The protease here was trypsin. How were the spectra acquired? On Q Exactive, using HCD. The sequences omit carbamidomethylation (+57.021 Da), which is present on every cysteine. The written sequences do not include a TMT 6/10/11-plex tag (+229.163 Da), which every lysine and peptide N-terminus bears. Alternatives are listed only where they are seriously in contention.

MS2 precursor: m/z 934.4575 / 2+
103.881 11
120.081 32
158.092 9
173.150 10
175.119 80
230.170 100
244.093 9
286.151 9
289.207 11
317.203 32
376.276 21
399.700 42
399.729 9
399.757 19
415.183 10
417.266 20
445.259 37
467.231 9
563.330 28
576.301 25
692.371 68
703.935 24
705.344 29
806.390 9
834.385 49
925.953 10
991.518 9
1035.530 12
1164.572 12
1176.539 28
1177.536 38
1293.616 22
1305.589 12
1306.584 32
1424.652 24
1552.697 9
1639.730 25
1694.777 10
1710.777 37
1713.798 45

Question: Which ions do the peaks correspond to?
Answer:
175.119  y1
563.330  y4
692.371  y5
317.203  b1
445.259  b2
576.301  b3
705.344  b4
834.385  b5
1176.539  b8
1305.589  b9
158.092  y1-NH3
286.151  y2-NH3
289.207  a1
417.266  a2
806.390  a5
244.093  int(QD)
120.081  imm(F)
230.170  whole tag
1177.536  b8 13C

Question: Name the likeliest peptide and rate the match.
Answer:
- SQMEEVQDELFQR (confidence 0.99)

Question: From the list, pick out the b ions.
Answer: b1, b2, b3, b4, b5, b8 and b9.

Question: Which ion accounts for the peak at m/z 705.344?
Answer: m/z 705.344: b4, the first 4 residues (SQME), charge 1+.

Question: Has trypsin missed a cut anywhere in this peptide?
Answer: No site was missed.

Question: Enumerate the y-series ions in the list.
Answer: y1, y4 and y5.